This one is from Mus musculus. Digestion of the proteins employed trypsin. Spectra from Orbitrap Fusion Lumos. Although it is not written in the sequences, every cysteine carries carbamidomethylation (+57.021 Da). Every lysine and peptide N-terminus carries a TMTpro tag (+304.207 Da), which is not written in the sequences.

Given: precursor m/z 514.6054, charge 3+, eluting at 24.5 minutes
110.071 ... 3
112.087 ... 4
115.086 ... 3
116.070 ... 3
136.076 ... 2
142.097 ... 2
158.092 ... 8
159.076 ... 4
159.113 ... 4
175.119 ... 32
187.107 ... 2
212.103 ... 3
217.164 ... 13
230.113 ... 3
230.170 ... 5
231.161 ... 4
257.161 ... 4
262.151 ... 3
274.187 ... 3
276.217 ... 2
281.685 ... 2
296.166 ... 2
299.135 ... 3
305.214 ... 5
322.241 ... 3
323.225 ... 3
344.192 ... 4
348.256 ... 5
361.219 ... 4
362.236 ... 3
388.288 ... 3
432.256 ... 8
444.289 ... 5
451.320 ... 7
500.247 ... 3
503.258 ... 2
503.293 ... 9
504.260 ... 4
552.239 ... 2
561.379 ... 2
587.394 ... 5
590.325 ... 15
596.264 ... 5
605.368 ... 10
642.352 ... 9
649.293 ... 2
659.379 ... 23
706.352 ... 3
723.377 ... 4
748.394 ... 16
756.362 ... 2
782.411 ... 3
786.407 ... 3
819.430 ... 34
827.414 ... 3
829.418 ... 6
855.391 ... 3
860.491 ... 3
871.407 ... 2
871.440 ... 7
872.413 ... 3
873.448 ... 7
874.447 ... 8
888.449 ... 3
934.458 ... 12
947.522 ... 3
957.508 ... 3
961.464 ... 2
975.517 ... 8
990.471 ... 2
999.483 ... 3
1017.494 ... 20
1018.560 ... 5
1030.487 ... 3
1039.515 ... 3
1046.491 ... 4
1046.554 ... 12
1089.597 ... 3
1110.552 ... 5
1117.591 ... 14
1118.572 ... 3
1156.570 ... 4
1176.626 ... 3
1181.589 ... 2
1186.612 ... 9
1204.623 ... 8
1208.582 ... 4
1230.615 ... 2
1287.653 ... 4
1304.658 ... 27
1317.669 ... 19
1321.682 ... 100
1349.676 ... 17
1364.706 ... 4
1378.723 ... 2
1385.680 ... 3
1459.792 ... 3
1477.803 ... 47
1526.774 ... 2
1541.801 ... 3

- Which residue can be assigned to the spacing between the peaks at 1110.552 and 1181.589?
  Spacing 71.037 -> alanine (A), residue mass 71.037.

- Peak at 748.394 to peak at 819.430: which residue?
  Difference 71.036, in line with alanine (A) (residue mass 71.037).

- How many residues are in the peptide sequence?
  A total of 12 residues.

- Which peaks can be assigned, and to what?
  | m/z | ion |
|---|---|
| 175.119 | y1 +R |
| 274.187 | y2 +V |
| 361.219 | y3 +S |
| 432.256 | y4 +A |
| 503.293 | y5 +A |
| 590.325 | y6 +S |
| 748.394 | y8 +SA |
| 819.430 | y9 +A |
| 934.458 | y10 +D |
| 231.161 | b1^2+ +R |
| 723.377 | b3 +M(+15.99)D |
| 1039.515 | b7 |
| 1110.552 | b8 +A |
| 1181.589 | b9 +A |
| 158.092 | y1-17 |
| 257.161 | y2-17 |
| 344.192 | y3-17 |
| 1017.494 | y11-64 |
| 296.166 | b2-17^2+ |
| 659.379 | b3-64 |
| 706.352 | b3-17 |
| 975.517 | b7-64 |
| 1046.554 | b8-64 |
| 1117.591 | b9-64 |
| 1204.623 | b10-64 |
| 1349.676 | b11-18 |
| 1541.801 | p |
| 212.103 | internal ASA-18 |
| 230.113 | internal ASA |
| 112.087 | Imm-R-17 |
| 305.214 | tag ion |

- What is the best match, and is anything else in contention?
  1) RM(+15.99)DASASAASVR 99%

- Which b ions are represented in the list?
  b1, b3, b7, b8 and b9.

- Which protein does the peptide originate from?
  Aflatoxin B1 aldehyde reductase member 2 (Akr7a2, Q8CG76), residues 58 to 69.